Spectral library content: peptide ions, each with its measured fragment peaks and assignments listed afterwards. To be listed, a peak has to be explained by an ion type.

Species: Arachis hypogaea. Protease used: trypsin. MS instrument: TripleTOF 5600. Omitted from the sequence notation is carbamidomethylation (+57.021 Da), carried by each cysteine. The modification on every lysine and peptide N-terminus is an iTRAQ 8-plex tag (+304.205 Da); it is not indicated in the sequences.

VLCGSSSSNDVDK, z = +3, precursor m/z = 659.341
133.045 -- 16 [imm(C(cam))]
404.280 -- 100 [b(1)]
451.311 -- 100 [y(1)]
517.368 -- 83 [b(2)]
566.351 -- 75 [y(2)]
649.409 -- 24 [a(3)]
665.414 -- 50 [y(3)]
677.406 -- 36 [b(3)]
734.409 -- 21 [b(4)]
780.433 -- 24 [y(4)]
821.461 -- 42 [b(5)]
908.476 -- 31 [b(6)]
Confidence in the match: firm

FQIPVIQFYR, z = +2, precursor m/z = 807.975
136.073 -- 3 [imm(Y)]
175.117 -- 4 [y(1)]
305.211 -- 5 [intact tag]
321.161 -- 2 [y(2)-NH3]
424.286 -- 2 [a(1)]
452.281 -- 14 [b(1)]
580.340 -- 13 [b(2)]
595.304 -- 2 [y(4)-H2O]
613.315 -- 4 [y(4)]
693.416 -- 4 [b(3)]
889.549 -- 2 [b(5)]
922.531 -- 20 [y(7)]
1035.616 -- 3 [y(8)]
1614.939 -- 100 [p]
Confidence in the match: firm

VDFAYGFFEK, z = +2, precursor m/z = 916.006
136.073 -- 24 [imm(Y)]
376.288 -- 15 [a(1)]
451.319 -- 100 [y(1)]
519.314 -- 91 [b(2)]
580.350 -- 23 [y(2)]
638.371 -- 18 [a(3)]
666.381 -- 37 [b(3)]
727.445 -- 24 [y(3)]
737.409 -- 48 [b(4)]
872.489 -- 15 [a(5)]
900.492 -- 29 [b(5)]
931.541 -- 26 [y(5)]
957.511 -- 26 [b(6)]
1076.577 -- 25 [y(6)-H2O]
1104.584 -- 25 [b(7)]
1165.629 -- 29 [y(7)]
1251.657 -- 42 [b(8)]
1312.693 -- 32 [y(8)]
1380.680 -- 31 [b(9)]
1427.712 -- 25 [y(9)]
Confidence in the match: firm